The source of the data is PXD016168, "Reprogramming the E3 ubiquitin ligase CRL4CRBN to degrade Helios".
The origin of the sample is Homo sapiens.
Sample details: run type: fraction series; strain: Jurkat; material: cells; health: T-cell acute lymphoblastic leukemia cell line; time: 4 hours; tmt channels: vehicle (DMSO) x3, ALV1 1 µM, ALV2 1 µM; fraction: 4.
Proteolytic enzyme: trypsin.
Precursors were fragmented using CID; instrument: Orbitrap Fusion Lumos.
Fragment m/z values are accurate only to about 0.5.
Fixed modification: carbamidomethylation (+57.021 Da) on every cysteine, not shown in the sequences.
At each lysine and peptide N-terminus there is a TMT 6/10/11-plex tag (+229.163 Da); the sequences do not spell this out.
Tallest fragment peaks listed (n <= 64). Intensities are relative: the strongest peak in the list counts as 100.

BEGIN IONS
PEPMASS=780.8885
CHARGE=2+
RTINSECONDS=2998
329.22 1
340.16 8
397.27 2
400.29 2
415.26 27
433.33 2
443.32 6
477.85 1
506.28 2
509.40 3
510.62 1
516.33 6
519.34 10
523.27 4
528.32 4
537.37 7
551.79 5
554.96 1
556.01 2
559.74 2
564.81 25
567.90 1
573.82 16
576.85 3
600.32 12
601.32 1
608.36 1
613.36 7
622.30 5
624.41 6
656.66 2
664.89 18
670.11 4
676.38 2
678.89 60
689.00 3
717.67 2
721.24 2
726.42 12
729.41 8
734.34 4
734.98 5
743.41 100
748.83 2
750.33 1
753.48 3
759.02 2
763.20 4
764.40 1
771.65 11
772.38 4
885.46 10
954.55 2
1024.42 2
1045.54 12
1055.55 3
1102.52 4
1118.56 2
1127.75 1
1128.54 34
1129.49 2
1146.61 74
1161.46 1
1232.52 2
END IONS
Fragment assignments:
mz,ion
415.26,y4
516.33,y5
676.38,y6
1024.42,y9
1232.52,y11
400.29,b2
537.37,b3
624.41,b4
885.46,b6
1045.54,b7
1146.61,b8
573.82,b8^2
678.89,b10^2
397.27,y4-H2O
519.34,b3-H2O
753.48,b5-H2O
1128.54,b8-H2O
564.81,b8-H2O^2
509.40,a3
1118.56,a8
743.41,b11^2 or a5
Rank 1: VAHSFNCTPIEG (confident)
Modified residues: only the fixed ones
Elemental formula: C65[13C]4H106N17[15N]O21S
Intensity explained: 70%
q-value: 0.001